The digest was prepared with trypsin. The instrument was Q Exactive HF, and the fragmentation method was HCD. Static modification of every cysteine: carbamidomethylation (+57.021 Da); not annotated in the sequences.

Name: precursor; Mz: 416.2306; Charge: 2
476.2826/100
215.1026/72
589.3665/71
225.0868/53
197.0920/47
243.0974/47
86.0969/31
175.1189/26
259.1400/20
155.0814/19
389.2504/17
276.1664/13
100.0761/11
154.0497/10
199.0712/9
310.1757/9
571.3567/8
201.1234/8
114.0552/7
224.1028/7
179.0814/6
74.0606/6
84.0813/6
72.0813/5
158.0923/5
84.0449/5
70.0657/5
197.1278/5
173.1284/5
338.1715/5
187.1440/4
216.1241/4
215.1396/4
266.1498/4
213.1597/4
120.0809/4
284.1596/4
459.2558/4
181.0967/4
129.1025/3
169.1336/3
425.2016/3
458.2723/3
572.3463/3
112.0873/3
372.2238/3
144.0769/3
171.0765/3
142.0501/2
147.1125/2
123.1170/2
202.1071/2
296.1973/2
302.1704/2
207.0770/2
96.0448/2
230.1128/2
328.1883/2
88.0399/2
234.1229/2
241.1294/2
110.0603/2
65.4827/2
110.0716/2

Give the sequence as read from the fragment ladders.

Neutral precursor mass: 830.447 Da, from m/z 416.2306 at charge 2+.

y series, read from the C-terminus, beginning at water plus a proton (19.018):
y1 175.1189: +156.1011 = R
y2 276.1664: +101.0475 = T
y3 389.2504: +113.0840 = L/I
y4 476.2826: +87.0322 = S
y5 589.3665: +113.0839 = L/I
Subtract the last y ion from the whole peptide (MH+): 242.09 = a gap, perhaps N + Q

b-ion series, N-terminus onward, starting at 1.007 (a proton):
b1 142.0501: +141.0428 = D with the terminal +26.02
b2 243.0974: +101.0473 = T

The matching sequence is [Delta:H(2)C(2)]-DTLSITR, which has a calculated mass of 830.450 Da. The masses do not tell L from I, so that choice is not read from the ladders.

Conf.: good
What each peak is: 74.0606 (immonium T); 86.0969 (immonium L/I); 88.0399 (immonium D); 112.0873 (immonium R-NH3); 114.0552 (a1); 142.0501 (b1); 158.0923 (y1-NH3); 173.1284 (internal LS-CO); 175.1189 (y1); 187.1440 (internal TL-CO); 197.1278 (internal TL-H2O); 201.1234 (internal LS); 215.1026 (a2); 215.1396 (internal TL); 225.0868 (b2-H2O); 243.0974 (b2); 259.1400 (y2-NH3); 276.1664 (y2); 284.1596 (internal TLS-H2O); 302.1704 (internal TLS); 328.1883 (a3); 338.1715 (b3-H2O); 372.2238 (y3-NH3); 389.2504 (y3); 425.2016 (b4-H2O); 458.2723 (y4-H2O); 459.2558 (y4-NH3); 476.2826 (y4); 571.3567 (y5-H2O); 589.3665 (y5)